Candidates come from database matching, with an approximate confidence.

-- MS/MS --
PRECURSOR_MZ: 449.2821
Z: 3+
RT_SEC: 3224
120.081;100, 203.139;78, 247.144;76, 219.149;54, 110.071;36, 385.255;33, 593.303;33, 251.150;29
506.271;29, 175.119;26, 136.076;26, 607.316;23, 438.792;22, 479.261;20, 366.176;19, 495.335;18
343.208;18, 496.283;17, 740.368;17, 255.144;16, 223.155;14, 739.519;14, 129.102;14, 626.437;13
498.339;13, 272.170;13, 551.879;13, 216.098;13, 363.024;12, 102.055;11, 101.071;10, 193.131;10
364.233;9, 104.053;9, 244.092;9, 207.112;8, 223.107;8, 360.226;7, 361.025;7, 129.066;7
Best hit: NEILHLKLPLR (prob. 0.98)
Calculated mass: 1344.8242 Da; Error: +0.2 ppm; Share of listed intensity explained: 29%; Bonds covered: 8 of 10; From protein: Integrator complex assembly factor WDR73 (WDR73, Q6P4I2); Location: 49-59; Taxon: Homo sapiens; Neutral mass: 1344.824 Da; Order not shown by the fragments: N1-E2, P9-L10
Labelled peaks: {"Imm-E": 102.055, "Imm-H": 110.071, "y1": 175.119, "y3++": 193.131, "a2": 216.098, "b2": 244.092, "internal ILH": 364.233, "y3": 385.255, "y7++": 438.792, "y8++": 495.335, "y4": 498.339, "y9++": 551.879, "b5": 607.316, "y5": 626.437, "y6": 739.519}
Further peaks fit a co-eluting peptide: HIDLQFSYAPR/3 at m/z 449.57, with b2 251.150, y2 272.170, y3 343.208, b3 366.176, b4 479.261, y4 506.271, y5 593.303, y6 740.368

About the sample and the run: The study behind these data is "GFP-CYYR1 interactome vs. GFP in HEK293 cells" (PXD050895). Sample origin: Homo sapiens. Sample conditions: strain: HEK293; material: cell lysate; extract: GFP-Trap affinity pull-down. Digest: trypsin. Mass spectrometer Q Exactive HF-X, fragmentation HCD.